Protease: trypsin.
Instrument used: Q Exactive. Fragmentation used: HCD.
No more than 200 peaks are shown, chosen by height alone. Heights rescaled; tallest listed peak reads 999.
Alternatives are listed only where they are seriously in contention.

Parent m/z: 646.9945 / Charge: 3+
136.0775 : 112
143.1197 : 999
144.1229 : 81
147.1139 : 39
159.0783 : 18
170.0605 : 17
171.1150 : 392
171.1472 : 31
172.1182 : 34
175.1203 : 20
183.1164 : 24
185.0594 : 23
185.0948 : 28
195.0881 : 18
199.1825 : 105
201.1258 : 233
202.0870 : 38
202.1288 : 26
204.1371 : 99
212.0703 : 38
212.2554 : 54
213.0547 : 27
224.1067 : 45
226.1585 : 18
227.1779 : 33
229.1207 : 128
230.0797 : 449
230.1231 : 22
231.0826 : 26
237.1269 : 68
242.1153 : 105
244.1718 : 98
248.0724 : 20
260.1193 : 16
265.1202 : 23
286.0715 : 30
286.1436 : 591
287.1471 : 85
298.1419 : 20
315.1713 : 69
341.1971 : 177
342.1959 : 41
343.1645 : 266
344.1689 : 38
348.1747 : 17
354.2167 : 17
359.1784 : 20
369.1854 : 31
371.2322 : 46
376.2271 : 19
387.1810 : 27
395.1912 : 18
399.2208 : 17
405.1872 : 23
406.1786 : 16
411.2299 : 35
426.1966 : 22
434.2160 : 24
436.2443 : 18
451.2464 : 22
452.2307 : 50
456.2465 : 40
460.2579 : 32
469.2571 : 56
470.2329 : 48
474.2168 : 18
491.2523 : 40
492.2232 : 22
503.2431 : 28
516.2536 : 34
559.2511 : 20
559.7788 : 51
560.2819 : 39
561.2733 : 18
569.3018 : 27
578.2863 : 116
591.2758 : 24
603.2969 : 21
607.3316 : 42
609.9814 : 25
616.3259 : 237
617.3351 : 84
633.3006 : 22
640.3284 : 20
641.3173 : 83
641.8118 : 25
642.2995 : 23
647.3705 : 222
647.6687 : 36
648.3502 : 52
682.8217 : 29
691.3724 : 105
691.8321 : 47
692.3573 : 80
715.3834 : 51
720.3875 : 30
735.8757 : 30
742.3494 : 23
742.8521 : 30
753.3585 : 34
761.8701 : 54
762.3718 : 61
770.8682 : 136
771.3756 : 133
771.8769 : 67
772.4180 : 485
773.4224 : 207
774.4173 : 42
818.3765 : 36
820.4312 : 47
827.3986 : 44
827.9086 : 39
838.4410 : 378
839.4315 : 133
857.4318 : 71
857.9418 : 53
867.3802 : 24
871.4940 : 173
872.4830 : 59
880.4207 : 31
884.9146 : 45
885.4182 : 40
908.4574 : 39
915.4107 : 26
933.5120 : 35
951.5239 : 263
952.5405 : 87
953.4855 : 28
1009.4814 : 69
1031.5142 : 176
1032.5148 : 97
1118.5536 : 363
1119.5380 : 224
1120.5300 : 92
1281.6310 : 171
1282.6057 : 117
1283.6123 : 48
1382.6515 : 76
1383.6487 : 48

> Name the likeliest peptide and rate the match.
GIDLGTTYSC[Carbamidomethyl]VGVFQHGK [99%]

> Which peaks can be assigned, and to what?
m/z 136.0775: imm. Y
m/z 143.1197: a2
m/z 144.1229: a2 iso1
m/z 147.1139: y1
m/z 159.0783: internal GT
m/z 171.1150: b2
m/z 172.1182: b2 iso1
m/z 195.0881: internal HG
m/z 201.1258: internal ID-CO
m/z 202.1288: internal ID-CO iso1
m/z 204.1371: y2
m/z 229.1207: internal ID
m/z 230.1231: internal ID iso1
m/z 237.1269: internal TY-CO
m/z 248.0724: internal SC[Carbamidomethyl]
m/z 265.1202: internal TY
m/z 286.1436: b3
m/z 287.1471: b3 iso1
m/z 341.1971: y3
m/z 371.2322: a4
m/z 399.2208: b4
m/z 436.2443: y8^2
m/z 451.2464: y4-H2O
m/z 452.2307: y4-NH3
m/z 456.2465: b5
m/z 469.2571: y4
m/z 516.2536: y9^2
m/z 559.7788: y10^2
m/z 560.2819: y10^2 iso1
m/z 616.3259: y5
m/z 617.3351: y5 iso1
m/z 640.3284: b7-H2O
m/z 641.3173: y11^2
m/z 682.8217: y12-H2O^2
m/z 691.8321: y12^2
m/z 715.3834: y6
m/z 742.3494: y13^2
m/z 742.8521: y13^2 iso1
m/z 761.8701: y14-H2O^2
m/z 762.3718: y14-NH3^2
m/z 770.8682: y14^2
m/z 771.3756: y14^2 iso1
m/z 771.8769: y14^2 iso2
m/z 772.4180: y7
m/z 773.4224: y7 iso1
m/z 827.3986: y15^2
m/z 871.4940: y8
m/z 884.9146: y16^2
m/z 885.4182: y16^2 iso1
m/z 908.4574: b9
m/z 1031.5142: y9
m/z 1032.5148: y9 iso1
m/z 1118.5536: y10
m/z 1281.6310: y11
m/z 1382.6515: y12
m/z 1383.6487: y12 iso1

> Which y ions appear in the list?
y1, y2, y3, y4, y5, y6, y7, y8, y9, y10, y11, y12, y13, y14, y15 and y16.

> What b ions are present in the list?
b2, b3, b4, b5 and b9.